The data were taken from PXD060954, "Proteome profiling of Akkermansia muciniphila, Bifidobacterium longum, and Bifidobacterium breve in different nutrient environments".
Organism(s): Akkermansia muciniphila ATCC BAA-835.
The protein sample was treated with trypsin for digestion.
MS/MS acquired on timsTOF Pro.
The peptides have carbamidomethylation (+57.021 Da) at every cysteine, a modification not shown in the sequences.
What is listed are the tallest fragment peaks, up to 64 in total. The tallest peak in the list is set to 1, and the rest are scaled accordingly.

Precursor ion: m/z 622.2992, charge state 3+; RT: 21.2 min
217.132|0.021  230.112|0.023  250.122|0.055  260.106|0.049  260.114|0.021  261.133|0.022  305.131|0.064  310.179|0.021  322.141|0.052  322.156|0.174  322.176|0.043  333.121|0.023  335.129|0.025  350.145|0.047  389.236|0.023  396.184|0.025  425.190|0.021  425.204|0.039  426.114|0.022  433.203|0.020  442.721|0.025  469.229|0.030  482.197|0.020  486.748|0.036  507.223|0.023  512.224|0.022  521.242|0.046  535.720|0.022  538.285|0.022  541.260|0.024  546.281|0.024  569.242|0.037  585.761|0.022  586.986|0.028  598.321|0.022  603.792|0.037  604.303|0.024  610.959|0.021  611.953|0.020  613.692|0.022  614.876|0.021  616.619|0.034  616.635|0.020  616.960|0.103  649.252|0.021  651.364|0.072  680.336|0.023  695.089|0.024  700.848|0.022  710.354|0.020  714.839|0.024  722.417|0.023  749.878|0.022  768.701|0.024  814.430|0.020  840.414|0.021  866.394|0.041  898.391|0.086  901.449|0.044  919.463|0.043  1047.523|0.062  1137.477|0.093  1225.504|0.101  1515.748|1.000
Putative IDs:
  WYPELEQMHLIDYK (high)
Molecular formula: C88H125N19O24S; Calculated monoisotopic mass: 1863.8866 Da; Precursor mass error: -5.8 ppm; Matched intensity: 51%; Backbone bonds with an ion: 7 of 13; Protein: Citramalate synthase (Amuc_2039, B2UP78); Precursor neutral mass: 1863.876 Da; Stretches of unproven order: W1-Y2, P3-E6, M8-H9, Y13-K14
Matched peaks: 260.106 (int. QM); 261.133 (y_4-NH3++); 310.179 (y_2); 322.156 (a_2); 350.145 (b_2); 425.204 (y_3); 469.229 (int. PELE); 538.285 (y_4); 616.635 (parent-NH3+++); 651.364 (y_5); 700.848 (y_11-H2O++); 749.878 (y_12-NH3++); 901.449 (y_7-H2O); 919.463 (y_7); 1047.523 (y_8); 1515.748 (y_12)